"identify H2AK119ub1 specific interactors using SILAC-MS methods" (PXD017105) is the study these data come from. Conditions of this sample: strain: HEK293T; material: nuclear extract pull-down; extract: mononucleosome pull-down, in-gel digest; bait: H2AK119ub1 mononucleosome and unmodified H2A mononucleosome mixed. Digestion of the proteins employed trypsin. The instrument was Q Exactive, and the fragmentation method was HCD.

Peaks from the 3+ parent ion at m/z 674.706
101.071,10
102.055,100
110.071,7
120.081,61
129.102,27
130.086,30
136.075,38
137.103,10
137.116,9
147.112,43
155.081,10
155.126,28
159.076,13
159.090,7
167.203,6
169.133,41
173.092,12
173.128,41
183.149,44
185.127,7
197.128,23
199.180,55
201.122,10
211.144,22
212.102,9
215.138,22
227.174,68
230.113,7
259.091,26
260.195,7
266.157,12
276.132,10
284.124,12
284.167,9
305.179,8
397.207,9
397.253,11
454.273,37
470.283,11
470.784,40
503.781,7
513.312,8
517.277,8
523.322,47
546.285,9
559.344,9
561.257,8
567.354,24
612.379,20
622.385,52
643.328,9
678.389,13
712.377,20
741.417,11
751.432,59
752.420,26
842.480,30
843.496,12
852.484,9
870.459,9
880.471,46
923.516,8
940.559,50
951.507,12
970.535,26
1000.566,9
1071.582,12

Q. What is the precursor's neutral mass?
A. Multiplying (m/z − 1.00728) by 3 gives a neutral mass of 2021.096 Da.

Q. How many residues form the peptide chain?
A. Residues: 19.

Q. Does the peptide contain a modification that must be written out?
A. Yes, the peptide carries a heavy SILAC label on R1 and a heavy SILAC label on K19.

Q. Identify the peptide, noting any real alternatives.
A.
#1 R[Label:13C(6)15N(4)]LATAVEEATGAFQLGLEK[Label:13C(6)15N(2)] [very strong]

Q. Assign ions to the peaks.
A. 155.126 y1; 284.167 y2; 397.253 y3; 454.273 y4; 567.354 y5; 842.480 y7; 970.535 y9; 1071.582 y10; 523.322 b5; 622.385 b6; 751.432 b7; 880.471 b8; 951.507 b9; 137.116 y1-H2O; 266.157 y2-H2O; 678.389 y6-NH3; 546.285 b11-H2O 2+; 923.516 a9; 212.102 int ATG-H2O; 230.113 int ATG; 276.132 int GAF; 101.071 imm Q; 102.055 imm E; 120.081 imm F

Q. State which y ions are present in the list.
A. y1, y2, y3, y4, y5, y7, y9 and y10.

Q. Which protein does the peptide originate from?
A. Myb/SANT-like DNA-binding domain-containing protein 7 (MSANTD7, A0A1W2PQ72), residues 332 to 350.

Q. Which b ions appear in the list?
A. b5, b6, b7, b8 and b9.

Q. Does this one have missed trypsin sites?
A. There are none.